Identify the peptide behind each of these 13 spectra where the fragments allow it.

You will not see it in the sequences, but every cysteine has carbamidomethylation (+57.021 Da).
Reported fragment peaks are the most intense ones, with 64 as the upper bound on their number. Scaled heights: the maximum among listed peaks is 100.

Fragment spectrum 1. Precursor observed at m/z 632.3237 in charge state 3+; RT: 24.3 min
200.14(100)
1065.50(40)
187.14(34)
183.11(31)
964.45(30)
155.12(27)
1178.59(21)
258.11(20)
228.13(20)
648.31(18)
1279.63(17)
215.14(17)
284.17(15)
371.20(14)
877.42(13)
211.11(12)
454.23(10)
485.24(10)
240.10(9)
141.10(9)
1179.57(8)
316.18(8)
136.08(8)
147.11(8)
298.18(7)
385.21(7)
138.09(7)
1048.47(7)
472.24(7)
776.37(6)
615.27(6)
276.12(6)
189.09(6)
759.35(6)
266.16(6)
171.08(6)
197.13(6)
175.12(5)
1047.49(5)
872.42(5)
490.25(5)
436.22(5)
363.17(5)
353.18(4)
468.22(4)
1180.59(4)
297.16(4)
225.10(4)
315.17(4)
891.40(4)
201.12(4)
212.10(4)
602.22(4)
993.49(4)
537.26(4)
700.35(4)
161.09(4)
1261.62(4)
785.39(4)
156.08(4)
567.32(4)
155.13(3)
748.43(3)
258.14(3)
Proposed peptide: NLSSTLTLTSTQYNSHK
Certainty: confident
Other contenders: nothing close
Calculated mass: 1893.9432 Da; Intensity explained: 75%
Matched peaks: 200.14: a2, 1065.50: y9, 187.14: internal-TL-CO, 183.11: internal-LS-H2O, 964.45: y8, 1178.59: y10, 258.11: internal-SST-H2O, 228.13: b2, 648.31: y5, 1279.63: y11, 215.14: internal-TL, 284.17: y2, 371.20: y3, 877.42: y7, 211.11: b2-NH3, 485.24: y4, 316.18: internal-TLT, 136.08: Imm-Y, 147.11: y1, 298.18: internal-TLT-H2O, 1048.47: y9-NH3, 776.37: y6, 276.12: internal-SST, 189.09: internal-ST, 759.35: y6-NH3, 171.08: internal-ST-H2O, 197.13: internal-TL-H2O, 1047.49: y9-H2O, 468.22: y4-NH3, 297.16: b3-H2O, 225.10: internal-SH, 315.17: b3, 201.12: internal-LS, 700.35: b7-NH3, 161.09: internal-ST-CO, 1261.62: y11-H2O

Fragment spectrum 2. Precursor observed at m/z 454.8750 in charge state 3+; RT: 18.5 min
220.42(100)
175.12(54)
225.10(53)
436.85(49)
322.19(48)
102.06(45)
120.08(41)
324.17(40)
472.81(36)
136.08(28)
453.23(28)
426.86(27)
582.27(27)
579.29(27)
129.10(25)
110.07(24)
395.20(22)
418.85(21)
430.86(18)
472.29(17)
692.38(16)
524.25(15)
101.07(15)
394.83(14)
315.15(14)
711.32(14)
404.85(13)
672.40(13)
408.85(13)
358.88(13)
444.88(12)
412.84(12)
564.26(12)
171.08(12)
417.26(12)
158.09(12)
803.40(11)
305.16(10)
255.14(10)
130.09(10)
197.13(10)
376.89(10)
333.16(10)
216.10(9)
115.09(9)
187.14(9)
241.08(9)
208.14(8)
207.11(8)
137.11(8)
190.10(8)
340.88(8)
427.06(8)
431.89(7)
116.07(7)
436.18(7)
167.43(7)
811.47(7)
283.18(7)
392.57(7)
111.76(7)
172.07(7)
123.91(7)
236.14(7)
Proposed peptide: SHVAEQEEMFR
Certainty: confident
Other contenders: nothing close
Calculated mass: 1361.6034 Da; Intensity explained: 39%
Matched peaks: 175.12: y1, 225.10: b2, 322.19: y2, 102.06: Imm-E, 120.08: Imm-F, 324.17: b3, 453.23: y3, 582.27: y4, 110.07: Imm-H, 395.20: b4, 524.25: b5, 101.07: Imm-Q, 711.32: y5, 564.26: y4-H2O, 158.09: y1-NH3, 305.16: y2-NH3

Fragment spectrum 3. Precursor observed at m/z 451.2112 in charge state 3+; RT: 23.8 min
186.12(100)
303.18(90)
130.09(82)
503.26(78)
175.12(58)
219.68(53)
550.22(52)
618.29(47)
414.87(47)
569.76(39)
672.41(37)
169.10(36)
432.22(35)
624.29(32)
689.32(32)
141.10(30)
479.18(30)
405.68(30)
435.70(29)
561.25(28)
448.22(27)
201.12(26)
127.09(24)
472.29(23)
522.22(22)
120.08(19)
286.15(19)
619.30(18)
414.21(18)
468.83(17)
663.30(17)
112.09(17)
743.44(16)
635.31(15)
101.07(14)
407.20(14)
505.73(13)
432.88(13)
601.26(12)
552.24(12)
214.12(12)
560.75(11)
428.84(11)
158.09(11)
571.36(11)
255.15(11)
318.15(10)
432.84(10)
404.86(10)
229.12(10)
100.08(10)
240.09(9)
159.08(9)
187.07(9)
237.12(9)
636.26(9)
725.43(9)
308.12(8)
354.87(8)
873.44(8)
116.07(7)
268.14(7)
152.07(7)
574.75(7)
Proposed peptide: NVQDAIADAEQR + a sodium ion in place of a proton (+21.982 Da) (site open)
Certainty: probable
Other contenders: nothing close
Matched peaks: 186.12: a2, 303.18: y2, 503.26: y4, 175.12: y1, 618.29: y5, 569.76: y10^2+, 432.22: y3, 689.32: y6, 479.18: b4, 561.25: y10-NH3^2+, 286.15: y2-NH3, 619.30: y11^2+, 414.21: y3-H2O, 663.30: b6, 112.09: Imm-R-NH3, 635.31: a6, 101.07: Imm-Q, 505.73: y9^2+, 601.26: y5-NH3, 214.12: b2, 560.75: y10-H2O^2+, 158.09: y1-NH3, 159.08: internal-AD-CO, 187.07: internal-AD, 873.44: y8

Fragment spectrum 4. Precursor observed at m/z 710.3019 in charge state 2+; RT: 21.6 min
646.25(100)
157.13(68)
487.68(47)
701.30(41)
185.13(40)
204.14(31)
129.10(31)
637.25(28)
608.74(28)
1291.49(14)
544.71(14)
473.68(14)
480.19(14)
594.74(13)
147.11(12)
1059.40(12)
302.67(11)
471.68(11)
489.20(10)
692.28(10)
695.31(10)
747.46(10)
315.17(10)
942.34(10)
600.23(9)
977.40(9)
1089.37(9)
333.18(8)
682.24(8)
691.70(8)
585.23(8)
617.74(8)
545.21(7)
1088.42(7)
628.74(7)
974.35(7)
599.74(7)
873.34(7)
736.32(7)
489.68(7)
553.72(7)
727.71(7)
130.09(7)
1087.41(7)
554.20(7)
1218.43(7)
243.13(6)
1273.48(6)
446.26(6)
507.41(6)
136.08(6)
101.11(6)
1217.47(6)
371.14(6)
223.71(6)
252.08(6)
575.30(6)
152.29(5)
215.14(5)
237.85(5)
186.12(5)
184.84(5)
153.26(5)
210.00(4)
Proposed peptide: unidentified

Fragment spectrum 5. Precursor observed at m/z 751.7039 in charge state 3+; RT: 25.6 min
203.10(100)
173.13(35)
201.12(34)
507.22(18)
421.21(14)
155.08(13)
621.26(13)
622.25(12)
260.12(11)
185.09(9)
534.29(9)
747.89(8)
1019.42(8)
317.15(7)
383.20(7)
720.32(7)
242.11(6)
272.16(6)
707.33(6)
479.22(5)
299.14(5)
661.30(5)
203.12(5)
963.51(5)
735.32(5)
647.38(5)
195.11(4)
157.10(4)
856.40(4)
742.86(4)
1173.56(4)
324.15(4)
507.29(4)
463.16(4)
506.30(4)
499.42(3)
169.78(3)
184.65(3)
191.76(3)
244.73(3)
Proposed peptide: TVAPSTCSKPTCPPPELLGGPS
Certainty: probable
Other contenders: nothing close
Calculated mass: 2252.0817 Da; Intensity explained: 68%
Matched peaks: 203.10: y2, 173.13: a2, 201.12: b2, 421.21: internal-PPPE, 155.08: internal-GP, 260.12: y3, 185.09: y2-H2O, 534.29: internal-PPPEL, 317.15: y4, 242.11: y3-H2O, 272.16: b3, 299.14: y4-H2O, 661.30: internal-PSTCSK, 963.51: y10, 647.38: internal-PPPELL, 195.11: internal-PP, 742.86: b14^2+, 324.15: internal-PPE

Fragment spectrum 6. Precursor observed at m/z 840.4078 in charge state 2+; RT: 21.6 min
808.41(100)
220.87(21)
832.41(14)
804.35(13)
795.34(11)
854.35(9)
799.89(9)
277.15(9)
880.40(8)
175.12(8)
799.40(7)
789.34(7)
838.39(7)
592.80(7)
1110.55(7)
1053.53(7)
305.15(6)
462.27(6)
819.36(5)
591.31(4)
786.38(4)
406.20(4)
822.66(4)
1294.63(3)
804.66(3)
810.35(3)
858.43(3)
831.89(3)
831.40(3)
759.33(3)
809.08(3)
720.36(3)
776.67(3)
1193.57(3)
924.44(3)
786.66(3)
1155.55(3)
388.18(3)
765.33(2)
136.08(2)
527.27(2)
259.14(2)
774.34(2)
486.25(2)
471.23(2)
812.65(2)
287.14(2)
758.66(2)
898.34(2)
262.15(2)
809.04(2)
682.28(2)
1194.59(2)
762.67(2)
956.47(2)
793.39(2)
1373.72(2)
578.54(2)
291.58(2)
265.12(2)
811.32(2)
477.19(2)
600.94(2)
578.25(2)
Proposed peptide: [Acetyl]-VYTM[Oxidation]GPPREELSSR
Certainty: probable
Other contenders: nothing close
Calculated mass: 1678.7985 Da; Intensity explained: 49%
Matched peaks: 808.41: precursor-CH4SO^2+, 804.35: b7, 277.15: a2, 175.12: y1, 1110.55: y10-NH3, 1053.53: y9-NH3, 305.15: b2, 462.27: y4, 591.31: y5, 406.20: b3, 831.89: precursor-NH3^2+, 831.40: precursor-H2O^2+, 720.36: y6, 388.18: b3-H2O, 136.08: Imm-Y, 527.27: y9-NH3^2+, 287.14: b2-H2O, 262.15: y2, 956.47: y8-NH3

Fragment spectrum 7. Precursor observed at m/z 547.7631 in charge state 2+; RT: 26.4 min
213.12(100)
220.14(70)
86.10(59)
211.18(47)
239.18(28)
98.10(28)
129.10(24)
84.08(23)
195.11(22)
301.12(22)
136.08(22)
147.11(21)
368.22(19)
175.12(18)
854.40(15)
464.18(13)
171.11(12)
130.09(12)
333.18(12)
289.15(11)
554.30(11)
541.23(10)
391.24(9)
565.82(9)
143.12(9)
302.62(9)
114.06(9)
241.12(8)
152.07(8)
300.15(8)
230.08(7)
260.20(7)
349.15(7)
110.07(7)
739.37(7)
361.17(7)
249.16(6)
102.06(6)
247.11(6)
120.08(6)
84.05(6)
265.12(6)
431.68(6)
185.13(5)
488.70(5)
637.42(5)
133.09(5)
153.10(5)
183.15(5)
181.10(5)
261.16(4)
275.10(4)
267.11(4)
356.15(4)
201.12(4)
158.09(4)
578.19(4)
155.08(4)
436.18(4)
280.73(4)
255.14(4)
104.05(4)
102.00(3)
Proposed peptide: [Delta:H(2)C(2)]-DVDNAYMIK
Certainty: probable
Other contenders: nothing close
Calculated mass: 1093.5114 Da; Intensity explained: 46%
Matched peaks: 213.12: a2, 86.10: Imm-L/I, 129.10: y1-H2O, 84.08: Imm-K-NH3, 301.12: internal-DNA, 136.08: Imm-Y, 147.11: y1, 854.40: y7, 464.18: internal-DNAY, 130.09: y1-NH3, 554.30: y4, 541.23: b5, 391.24: y3, 114.06: a1, 241.12: b2, 260.20: y2, 349.15: internal-NAY, 739.37: y6, 356.15: b3, 104.05: Imm-M

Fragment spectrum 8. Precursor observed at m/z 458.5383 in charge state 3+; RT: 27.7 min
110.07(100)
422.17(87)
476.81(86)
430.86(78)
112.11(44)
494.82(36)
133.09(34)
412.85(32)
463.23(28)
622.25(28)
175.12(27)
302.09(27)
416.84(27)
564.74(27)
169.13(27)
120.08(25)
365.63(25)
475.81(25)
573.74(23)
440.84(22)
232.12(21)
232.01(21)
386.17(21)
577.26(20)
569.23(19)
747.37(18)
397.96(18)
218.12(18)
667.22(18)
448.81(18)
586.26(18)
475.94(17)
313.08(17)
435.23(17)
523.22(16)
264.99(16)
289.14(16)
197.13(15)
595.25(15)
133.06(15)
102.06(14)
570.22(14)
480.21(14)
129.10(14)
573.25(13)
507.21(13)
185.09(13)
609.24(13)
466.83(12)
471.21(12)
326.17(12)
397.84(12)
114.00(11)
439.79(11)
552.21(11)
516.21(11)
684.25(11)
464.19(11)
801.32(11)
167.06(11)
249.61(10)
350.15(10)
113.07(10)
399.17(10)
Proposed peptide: KSSIDDDLTWR + a calcium ion in place of two protons (+37.947 Da) (site open)
Certainty: unlikely
Other contenders: nothing close
Matched peaks: 422.17: y6^2+, 175.12: y1, 667.22: b6-NH3, 507.21: b9^2+, 684.25: b6

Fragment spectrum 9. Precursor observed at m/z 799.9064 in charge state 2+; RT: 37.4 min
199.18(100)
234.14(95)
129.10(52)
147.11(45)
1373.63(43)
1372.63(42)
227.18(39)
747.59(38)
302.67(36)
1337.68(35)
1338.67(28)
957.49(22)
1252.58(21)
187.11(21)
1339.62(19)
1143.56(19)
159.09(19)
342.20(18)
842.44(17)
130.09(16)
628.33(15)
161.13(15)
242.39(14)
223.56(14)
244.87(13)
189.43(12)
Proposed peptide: LLDNWDTLASTLSK, carrying a sodium ion in place of a proton (+21.982 Da) at an undetermined site
Certainty: probable
Other contenders: nothing close
Matched peaks: 199.18: a2, 234.14: y2, 129.10: y1-H2O, 147.11: y1, 1373.63: y12 M+1, 1372.63: y12, 227.18: b2, 957.49: y9, 1252.58: b11, 1143.56: y10, 159.09: Imm-W, 342.20: b3, 130.09: y1-NH3

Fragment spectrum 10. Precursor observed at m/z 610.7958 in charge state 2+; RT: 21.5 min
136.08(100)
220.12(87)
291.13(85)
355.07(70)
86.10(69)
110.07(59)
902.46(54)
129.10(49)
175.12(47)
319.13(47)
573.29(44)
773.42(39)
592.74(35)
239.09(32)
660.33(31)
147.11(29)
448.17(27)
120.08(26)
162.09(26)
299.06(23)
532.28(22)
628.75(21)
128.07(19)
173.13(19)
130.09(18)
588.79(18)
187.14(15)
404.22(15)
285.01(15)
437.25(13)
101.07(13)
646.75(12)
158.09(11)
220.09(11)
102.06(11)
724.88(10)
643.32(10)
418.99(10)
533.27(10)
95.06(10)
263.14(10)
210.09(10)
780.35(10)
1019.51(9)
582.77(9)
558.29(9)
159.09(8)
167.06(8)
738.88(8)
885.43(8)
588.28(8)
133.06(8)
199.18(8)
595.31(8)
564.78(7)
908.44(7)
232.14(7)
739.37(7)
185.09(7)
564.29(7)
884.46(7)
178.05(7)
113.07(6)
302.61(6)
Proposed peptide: [Delta:H(2)C(2)]-YEELQQTAGR
Certainty: likely
Other contenders: nothing close
Matched peaks: 136.08: Imm-Y, 291.13: a2, 86.10: Imm-L/I, 902.46: y8, 175.12: y1, 319.13: b2, 773.42: y7, 660.33: y6, 448.17: b3, 162.09: a1, 532.28: y5, 404.22: y4, 101.07: Imm-Q, 158.09: y1-NH3, 102.06: Imm-E, 643.32: y6-NH3, 885.43: y8-NH3, 232.14: y2, 884.46: y8-H2O

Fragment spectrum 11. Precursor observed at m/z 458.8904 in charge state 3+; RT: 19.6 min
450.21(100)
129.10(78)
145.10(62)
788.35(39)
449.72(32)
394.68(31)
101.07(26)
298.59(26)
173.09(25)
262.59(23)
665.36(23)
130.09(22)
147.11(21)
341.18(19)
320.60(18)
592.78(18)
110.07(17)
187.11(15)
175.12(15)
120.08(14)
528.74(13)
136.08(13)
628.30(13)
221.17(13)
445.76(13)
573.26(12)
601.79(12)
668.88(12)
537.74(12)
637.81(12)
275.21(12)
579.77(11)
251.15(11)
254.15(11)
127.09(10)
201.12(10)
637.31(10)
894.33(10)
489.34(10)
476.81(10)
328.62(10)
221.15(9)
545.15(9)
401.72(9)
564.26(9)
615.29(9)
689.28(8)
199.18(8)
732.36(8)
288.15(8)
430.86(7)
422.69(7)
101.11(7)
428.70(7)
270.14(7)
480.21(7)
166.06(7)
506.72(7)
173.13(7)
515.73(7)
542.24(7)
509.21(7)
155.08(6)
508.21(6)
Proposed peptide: TAAENDFVTLKK plus a calcium ion in place of two protons (+37.947 Da), site not determined
Certainty: possible
Other contenders: nothing close
Matched peaks: 129.10: y1-H2O, 145.10: a2, 173.09: b2, 130.09: y1-NH3, 147.11: y1, 592.78: y10-H2O^2+, 120.08: Imm-F, 628.30: y11-H2O^2+, 601.79: y10^2+, 275.21: y2, 637.31: y11^2+, 489.34: y4, 101.11: Imm-K, 155.08: b2-H2O

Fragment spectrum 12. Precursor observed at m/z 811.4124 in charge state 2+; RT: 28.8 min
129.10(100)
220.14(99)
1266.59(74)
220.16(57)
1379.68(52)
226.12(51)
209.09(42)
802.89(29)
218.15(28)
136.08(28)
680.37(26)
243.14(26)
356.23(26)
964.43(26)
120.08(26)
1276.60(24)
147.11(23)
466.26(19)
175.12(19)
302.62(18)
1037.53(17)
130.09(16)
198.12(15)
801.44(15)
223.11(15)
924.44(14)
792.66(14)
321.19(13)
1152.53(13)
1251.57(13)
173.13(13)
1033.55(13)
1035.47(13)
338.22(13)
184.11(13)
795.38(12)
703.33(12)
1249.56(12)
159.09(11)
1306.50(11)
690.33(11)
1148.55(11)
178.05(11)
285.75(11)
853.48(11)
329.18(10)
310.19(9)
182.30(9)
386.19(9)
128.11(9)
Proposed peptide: NKLNDLEDALQQAK plus a sodium ion in place of a proton (+21.982 Da), site not determined
Certainty: probable
Other contenders: nothing close
Matched peaks: 129.10: y1-H2O, 1266.59: y11, 1379.68: y12, 226.12: b2-NH3, 802.89: precursor-NH3^2+, 218.15: y2, 680.37: b6-H2O, 243.14: b2, 356.23: b3, 964.43: b8, 1276.60: b11, 147.11: y1, 1037.53: y9, 130.09: y1-NH3, 924.44: y8, 1152.53: y10, 1035.47: b9, 338.22: b3-H2O, 1249.56: y11-NH3, 690.33: y12^2+, 1148.55: b10, 329.18: y3-NH3

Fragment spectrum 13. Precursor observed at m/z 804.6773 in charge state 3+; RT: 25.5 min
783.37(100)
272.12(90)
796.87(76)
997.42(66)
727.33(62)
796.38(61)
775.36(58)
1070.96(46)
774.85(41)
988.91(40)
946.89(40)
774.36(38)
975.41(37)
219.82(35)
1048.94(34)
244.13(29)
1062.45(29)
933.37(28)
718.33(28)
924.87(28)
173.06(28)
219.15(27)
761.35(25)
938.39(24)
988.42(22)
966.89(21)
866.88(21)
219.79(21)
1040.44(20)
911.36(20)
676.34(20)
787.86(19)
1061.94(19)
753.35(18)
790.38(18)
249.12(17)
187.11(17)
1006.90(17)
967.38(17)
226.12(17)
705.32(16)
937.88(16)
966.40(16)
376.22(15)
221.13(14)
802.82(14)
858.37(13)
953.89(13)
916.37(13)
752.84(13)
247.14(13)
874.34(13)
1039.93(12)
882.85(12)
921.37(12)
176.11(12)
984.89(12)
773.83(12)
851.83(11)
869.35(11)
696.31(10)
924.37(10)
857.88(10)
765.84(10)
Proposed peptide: GDVFTCSVMHEALHNHYTQK with a calcium ion in place of two protons (+37.947 Da); the site is not settled
Certainty: possible
Other contenders: nothing close
Matched peaks: 272.12: b3, 997.42: b9, 1070.96: y17^2+, 988.91: y16-NH3^2+, 946.89: y15^2+, 244.13: a3, 1062.45: y17-H2O^2+ M+1, 173.06: b2, 938.39: y15-NH3^2+, 988.42: y16-H2O^2+, 866.88: y14^2+, 676.34: y5, 1061.94: y17-H2O^2+, 790.38: y6, 937.88: y15-H2O^2+, 376.22: y3, 802.82: b14-H2O^2+, 858.37: y14-NH3^2+, 773.83: y12^2+, 857.88: y14-H2O^2+

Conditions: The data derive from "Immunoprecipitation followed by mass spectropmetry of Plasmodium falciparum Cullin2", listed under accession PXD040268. Sample: Plasmodium falciparum 3D7. Recorded for this sample: material: asexual blood-stage parasites (saponin-isolated); extract: anti-HA immunoprecipitate. Digest: trypsin. Acquisition details: instrument Q Exactive HF, fragmentation HCD.